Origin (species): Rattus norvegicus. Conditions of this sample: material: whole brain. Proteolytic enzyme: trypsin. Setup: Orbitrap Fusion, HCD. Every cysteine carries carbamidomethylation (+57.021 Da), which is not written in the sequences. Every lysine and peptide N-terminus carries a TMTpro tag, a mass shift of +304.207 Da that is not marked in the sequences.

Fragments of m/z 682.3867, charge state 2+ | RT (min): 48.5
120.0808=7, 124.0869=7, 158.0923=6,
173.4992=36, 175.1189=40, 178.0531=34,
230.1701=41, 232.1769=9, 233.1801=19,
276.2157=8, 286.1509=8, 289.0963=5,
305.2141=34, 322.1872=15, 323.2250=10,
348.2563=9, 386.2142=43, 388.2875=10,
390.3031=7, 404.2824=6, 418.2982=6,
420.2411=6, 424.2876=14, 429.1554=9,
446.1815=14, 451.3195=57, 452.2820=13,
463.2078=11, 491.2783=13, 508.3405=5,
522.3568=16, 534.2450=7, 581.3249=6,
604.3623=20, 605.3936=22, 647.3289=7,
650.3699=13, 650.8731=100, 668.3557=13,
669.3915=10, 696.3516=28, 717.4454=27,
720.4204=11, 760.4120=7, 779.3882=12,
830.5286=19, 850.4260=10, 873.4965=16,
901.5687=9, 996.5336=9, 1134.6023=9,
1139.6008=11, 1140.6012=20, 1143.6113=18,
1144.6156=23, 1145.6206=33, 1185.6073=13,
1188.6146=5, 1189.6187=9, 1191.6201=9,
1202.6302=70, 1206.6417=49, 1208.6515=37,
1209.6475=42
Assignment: GELLLACQR (prob. 99%)
Modified residues: only the fixed ones
Theoretical neutral mass: 1362.7614 Da
Precursor mass error: -1.9 ppm
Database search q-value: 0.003
Neutral mass: 1362.759 Da
Order not shown by the fragments: G1-E2, C7-Q8
What each peak is: 175.12 = y1, 463.21 = y3, 534.25 = y4, 647.33 = y5, 760.41 = y6, 873.50 = y7, 491.28 = b2, 604.36 = b3, 717.45 = b4, 830.53 = b5, 901.57 = b6, 158.09 = y1-NH3, 286.15 = y2-NH3, 446.18 = y3-NH3, 305.21 = whole tag